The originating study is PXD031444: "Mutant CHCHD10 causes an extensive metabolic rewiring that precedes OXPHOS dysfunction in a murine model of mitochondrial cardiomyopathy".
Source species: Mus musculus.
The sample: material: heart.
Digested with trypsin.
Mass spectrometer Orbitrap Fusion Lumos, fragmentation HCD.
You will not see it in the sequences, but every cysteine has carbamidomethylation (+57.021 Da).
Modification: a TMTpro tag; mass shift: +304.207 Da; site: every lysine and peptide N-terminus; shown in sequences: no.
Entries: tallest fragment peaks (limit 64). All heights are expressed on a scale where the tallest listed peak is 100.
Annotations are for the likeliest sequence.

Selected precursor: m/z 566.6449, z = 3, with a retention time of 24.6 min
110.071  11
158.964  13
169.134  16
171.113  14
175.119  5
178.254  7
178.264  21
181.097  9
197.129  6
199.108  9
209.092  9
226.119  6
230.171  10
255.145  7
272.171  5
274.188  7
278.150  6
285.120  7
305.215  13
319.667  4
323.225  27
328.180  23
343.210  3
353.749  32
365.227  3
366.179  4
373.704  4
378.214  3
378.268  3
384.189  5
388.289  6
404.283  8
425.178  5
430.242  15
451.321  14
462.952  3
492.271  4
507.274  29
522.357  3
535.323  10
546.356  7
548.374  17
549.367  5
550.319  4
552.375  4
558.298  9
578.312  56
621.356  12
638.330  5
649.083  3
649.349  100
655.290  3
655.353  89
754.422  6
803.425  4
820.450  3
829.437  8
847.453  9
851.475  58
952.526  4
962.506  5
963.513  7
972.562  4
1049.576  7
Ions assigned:
* 169.134 = int(PV-28)
* 171.113 = int(PT-28)
* 175.119 = y1
* 181.097 = int(PT-18)
* 197.129 = int(PV)
* 199.108 = int(PT)
* 226.119 = int(PQ)
* 255.145 = y2-17
* 272.171 = y2
* 305.215 = intact tag
* 319.667 = y6-17(2+)
* 328.180 = y6(2+)
* 343.210 = y3
* 384.189 = int(PQSA)
* 430.242 = y4
* 507.274 = b2
* 550.319 = a3
* 558.298 = y5
* 578.312 = b3
* 621.356 = a4
* 638.330 = y6-17
* 649.349 = b4
* 655.353 = y6
* 754.422 = y7
* 829.437 = b6-18
* 847.453 = b6
* 851.475 = y8
* 952.526 = y9
* 1049.576 = y10
Assignment: SDAAPTPVPQSAPR
Confidence: firm
Close rivals: none
Chemical formula: C67[13C]7H121N19[15N]2O24; Precursor error: +3.5 ppm; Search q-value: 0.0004; Species: Mus musculus; Neutral mass: 1696.913 Da; Residues whose order the peaks leave open: S1-D2